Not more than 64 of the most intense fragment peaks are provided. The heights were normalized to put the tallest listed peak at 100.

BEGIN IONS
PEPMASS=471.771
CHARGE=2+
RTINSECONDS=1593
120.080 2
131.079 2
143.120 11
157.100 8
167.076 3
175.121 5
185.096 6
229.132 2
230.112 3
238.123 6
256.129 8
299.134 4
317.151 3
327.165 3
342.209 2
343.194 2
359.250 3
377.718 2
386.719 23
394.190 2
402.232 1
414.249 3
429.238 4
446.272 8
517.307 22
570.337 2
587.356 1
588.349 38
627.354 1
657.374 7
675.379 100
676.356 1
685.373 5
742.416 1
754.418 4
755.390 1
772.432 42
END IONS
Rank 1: GLPSAASLAR - firm
Mods: none
Calculated mass: 941.5294 Da
Intensity explained: 82%
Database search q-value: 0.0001
Species: Oryctolagus cuniculus
Order taken from the database: G1-L2, S7-A9
Fragment matches: a2 = 143.120; y1 = 175.121; y2-NH3 = 229.132; int(SAA) = 230.112; int(PSA) = 256.129; int(PSAA) = 327.165; y3-NH3 = 342.209; y8-H2O++ = 377.718; y8++ = 386.719; y4 = 446.272; y5 = 517.307; y6-H2O = 570.337; y6 = 588.349; y7-H2O = 657.374; y7 = 675.379; y8-H2O = 754.418; y8 = 772.432

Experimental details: The specimen is from Oryctolagus cuniculus. Sample details: strain: paternal line R; material: seminal plasma; extract: 1D SDS-PAGE gel slices, in-gel trypsin digest. The enzyme used for digestion was trypsin. Spectra were acquired on TripleTOF 5600.